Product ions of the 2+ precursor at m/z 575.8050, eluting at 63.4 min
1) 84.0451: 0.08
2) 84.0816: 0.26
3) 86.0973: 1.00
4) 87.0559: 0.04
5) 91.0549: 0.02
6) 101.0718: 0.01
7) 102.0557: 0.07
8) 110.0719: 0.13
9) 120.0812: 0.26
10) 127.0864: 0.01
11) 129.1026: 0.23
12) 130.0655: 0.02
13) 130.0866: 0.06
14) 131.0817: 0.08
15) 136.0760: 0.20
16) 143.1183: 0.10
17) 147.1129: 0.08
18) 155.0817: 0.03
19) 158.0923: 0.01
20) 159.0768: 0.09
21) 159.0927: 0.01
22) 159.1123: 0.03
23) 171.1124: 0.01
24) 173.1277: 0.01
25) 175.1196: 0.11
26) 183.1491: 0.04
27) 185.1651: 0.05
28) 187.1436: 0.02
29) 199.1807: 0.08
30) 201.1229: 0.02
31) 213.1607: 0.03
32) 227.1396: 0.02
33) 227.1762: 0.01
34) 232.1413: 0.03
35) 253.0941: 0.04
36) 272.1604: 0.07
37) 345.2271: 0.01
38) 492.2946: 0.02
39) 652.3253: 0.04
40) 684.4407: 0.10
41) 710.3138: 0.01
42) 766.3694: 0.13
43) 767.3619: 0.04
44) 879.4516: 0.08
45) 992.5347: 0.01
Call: SALLNC(+57.02)FLGR (almost certain)
Calculated monoisotopic mass: 1149.5965 Da
Precursor error: -0.9 ppm
Share of listed intensity explained: 57%
Backbone bonds with an ion: 8 of 9
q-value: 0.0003
Neutral mass: 1149.595 Da
What each peak is:
1) 84.0451: 0.08 [?]
2) 84.0816: 0.26 [?]
3) 86.0973: 1.00 [L/I immonium]
4) 87.0559: 0.04 [N immonium]
5) 91.0549: 0.02 [?]
6) 101.0718: 0.01 [?]
7) 102.0557: 0.07 [?]
8) 110.0719: 0.13 [?]
9) 120.0812: 0.26 [F immonium]
10) 127.0864: 0.01 [?]
11) 129.1026: 0.23 [?]
12) 130.0655: 0.02 [?]
13) 130.0866: 0.06 [?]
14) 131.0817: 0.08 [a2]
15) 136.0760: 0.20 [?]
16) 143.1183: 0.10 [int LG-CO]
17) 147.1129: 0.08 [?]
18) 155.0817: 0.03 [?]
19) 158.0923: 0.01 [y1-NH3]
20) 159.0768: 0.09 [b2]
21) 159.0927: 0.01 [?]
22) 159.1123: 0.03 [?]
23) 171.1124: 0.01 [int LG]
24) 173.1277: 0.01 [?]
25) 175.1196: 0.11 [y1]
26) 183.1491: 0.04 [?]
27) 185.1651: 0.05 [?]
28) 187.1436: 0.02 [?]
29) 199.1807: 0.08 [int LL-CO]
30) 201.1229: 0.02 [?]
31) 213.1607: 0.03 [?]
32) 227.1396: 0.02 [?]
33) 227.1762: 0.01 [int LL]
34) 232.1413: 0.03 [y2]
35) 253.0941: 0.04 [?]
36) 272.1604: 0.07 [b3]
37) 345.2271: 0.01 [y3]
38) 492.2946: 0.02 [y4]
39) 652.3253: 0.04 [y5]
40) 684.4407: 0.10 [?]
41) 710.3138: 0.01 [?]
42) 766.3694: 0.13 [y6]
43) 767.3619: 0.04 [?]
44) 879.4516: 0.08 [y7]
45) 992.5347: 0.01 [y8]

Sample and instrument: The sample was obtained from Arabidopsis thaliana. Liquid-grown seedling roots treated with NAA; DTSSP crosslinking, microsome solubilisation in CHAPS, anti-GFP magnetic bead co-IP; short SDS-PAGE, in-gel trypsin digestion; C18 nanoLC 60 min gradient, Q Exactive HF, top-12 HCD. Recorded for this sample: strain: Col-0; material: roots; treatment: naphthyl acetic acid; dose: 5 µM; time: 3 days after treatment (17 days growth); medium: 0.3x Murashige and Skoog, 1% sucrose, liquid; extract: anti-GFP co-immunoprecipitation of crosslinked microsomes. The protease used was trypsin.